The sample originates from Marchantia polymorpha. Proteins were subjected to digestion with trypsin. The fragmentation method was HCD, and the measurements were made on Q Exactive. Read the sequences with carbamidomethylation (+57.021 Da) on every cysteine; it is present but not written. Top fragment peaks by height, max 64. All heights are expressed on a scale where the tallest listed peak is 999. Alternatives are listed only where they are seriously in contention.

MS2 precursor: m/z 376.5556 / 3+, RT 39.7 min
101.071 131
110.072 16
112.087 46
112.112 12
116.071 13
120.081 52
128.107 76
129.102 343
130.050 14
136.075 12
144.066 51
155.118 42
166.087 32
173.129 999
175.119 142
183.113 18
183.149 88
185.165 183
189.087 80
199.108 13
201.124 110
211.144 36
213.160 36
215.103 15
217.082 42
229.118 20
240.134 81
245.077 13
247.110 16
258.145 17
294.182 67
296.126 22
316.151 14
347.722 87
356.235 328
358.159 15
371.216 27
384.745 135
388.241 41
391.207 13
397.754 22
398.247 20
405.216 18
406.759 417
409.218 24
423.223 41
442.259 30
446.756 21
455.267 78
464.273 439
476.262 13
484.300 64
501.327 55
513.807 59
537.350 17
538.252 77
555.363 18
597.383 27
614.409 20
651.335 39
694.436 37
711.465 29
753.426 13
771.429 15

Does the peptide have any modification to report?
No.

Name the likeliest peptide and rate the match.
TVDTPILGRR (confidence 0.99)

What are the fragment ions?
- a2+, 173.129
- y8++, 464.273
- y7++, 406.759
- y6++, 356.235
- y1+, 175.119
- b2+, 201.124
- internal PI-CO, 183.149
- y6-NH3++, 347.722
- internal DT-CO, 189.087
- y8-H2O++, 455.267
- y4-NH3+, 484.300
- y9++, 513.807
- y4+, 501.327
- immonium R-NH3, 112.087
- internal DT, 217.082
- y3+, 388.241
- y6-NH3+, 694.436
- internal PI, 211.144
- y6+, 711.465
- y3-NH3+, 371.216
- y5-NH3+, 597.383
- y7-H2O++, 397.754
- y5+, 614.409
- y7-NH3++, 398.247
- b2-H2O+, 183.113
- internal PILGR, 537.350
- internal VD, 215.103
- b3+, 316.151
- internal TP, 199.108

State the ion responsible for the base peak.
The annotation at m/z 173.129 is a2+, which stands for the first 2 residues (TV), charge 1+, minus CO.

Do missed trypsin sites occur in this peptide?
The missed-cleavage count is 1, with no cut after R9.

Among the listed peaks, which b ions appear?
b2 and b3.

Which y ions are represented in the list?
y1, y3, y4, y5, y6, y7, y8 and y9.